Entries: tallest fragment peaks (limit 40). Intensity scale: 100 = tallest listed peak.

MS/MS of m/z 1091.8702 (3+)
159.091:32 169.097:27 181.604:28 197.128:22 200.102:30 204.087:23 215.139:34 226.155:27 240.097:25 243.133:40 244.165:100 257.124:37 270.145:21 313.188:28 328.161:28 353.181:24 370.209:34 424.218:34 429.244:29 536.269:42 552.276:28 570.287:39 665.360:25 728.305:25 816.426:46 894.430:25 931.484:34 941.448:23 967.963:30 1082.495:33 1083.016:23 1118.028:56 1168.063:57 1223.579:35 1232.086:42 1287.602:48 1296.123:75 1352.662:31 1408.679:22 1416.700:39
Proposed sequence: ELAQQIQQVATEFGSSSYVRN[+0.9840]TC[+57.0215]VFGGAPK
How sure: medium
Observed mass: 3272.589 Da
Peak annotations: y2 at 244.165; y5 at 429.244; y17++ at 894.430; y18++ at 967.963; y20++ at 1083.016; y22++ at 1168.063; y23++ at 1232.086; y24++ at 1296.123; y25++ at 1352.662; y26++ at 1416.700; b2 at 243.133; b5 at 570.287; y2-H2O at 226.155; y23-NH3++ at 1223.579; y24-NH3++ at 1287.602; b4-H2O at 424.218; b5-H2O at 552.276; b6-H2O at 665.360; a2 at 215.139; int AP at 169.097; int AQ at 200.102; int QQ at 257.124; int LAQ at 313.188; int AQQ at 328.161; int QQI at 370.209

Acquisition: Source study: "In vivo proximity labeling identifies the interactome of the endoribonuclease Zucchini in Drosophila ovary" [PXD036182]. The sample was taken from Drosophila melanogaster. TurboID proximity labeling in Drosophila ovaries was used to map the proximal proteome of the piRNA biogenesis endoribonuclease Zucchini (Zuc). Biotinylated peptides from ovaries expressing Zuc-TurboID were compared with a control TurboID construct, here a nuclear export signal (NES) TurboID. Experimental condition: material: ovary; extract: streptavidin-enriched biotinylated peptides. Digestion of the proteins employed trypsin. Fragmentation was carried out by HCD, with Orbitrap Eclipse as the instrument.